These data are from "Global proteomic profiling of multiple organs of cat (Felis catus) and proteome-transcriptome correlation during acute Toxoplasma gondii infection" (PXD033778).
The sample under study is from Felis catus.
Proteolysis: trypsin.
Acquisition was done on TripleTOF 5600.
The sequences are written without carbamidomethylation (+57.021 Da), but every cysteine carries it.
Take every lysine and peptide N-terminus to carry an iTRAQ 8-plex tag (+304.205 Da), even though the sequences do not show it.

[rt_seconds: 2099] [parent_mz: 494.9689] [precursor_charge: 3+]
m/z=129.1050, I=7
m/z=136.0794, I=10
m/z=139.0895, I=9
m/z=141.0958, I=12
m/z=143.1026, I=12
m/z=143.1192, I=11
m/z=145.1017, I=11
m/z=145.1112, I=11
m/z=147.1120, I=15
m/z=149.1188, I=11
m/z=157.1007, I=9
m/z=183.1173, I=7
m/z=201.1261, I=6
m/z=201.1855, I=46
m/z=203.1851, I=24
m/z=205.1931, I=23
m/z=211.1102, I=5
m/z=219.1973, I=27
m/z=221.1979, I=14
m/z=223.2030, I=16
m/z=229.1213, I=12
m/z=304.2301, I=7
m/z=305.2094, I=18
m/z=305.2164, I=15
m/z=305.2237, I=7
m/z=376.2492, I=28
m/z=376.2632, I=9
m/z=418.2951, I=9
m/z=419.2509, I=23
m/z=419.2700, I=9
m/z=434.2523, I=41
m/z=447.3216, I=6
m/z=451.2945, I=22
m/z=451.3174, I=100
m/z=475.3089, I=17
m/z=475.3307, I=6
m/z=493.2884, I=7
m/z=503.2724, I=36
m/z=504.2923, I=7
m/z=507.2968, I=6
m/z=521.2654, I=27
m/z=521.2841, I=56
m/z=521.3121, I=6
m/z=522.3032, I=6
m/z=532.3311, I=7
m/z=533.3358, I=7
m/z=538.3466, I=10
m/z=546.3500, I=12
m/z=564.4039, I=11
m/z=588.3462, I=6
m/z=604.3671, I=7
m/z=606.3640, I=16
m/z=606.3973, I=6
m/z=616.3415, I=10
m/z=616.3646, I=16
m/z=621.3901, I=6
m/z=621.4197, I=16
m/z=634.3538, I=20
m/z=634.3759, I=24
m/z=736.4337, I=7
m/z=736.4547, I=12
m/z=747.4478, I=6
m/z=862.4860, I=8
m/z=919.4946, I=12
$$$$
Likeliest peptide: ESILDGLK
Confidence in the match: 50%
Not ruled out: ESLIDGIK, 50%
Peak annotations under the best match:
y1 +K	451.3174
y2 +L	564.4039
y3 +G	621.4197
y4 +D	736.4547
b1 +E	434.2523
b2 +S	521.2841
b3 +I	634.3759
b4 +L	747.4478
b5 +D	862.4860
b6 +G	919.4946
b2-H2O	503.2724
b3-H2O	616.3646
a2	493.2884
tag ion	305.2094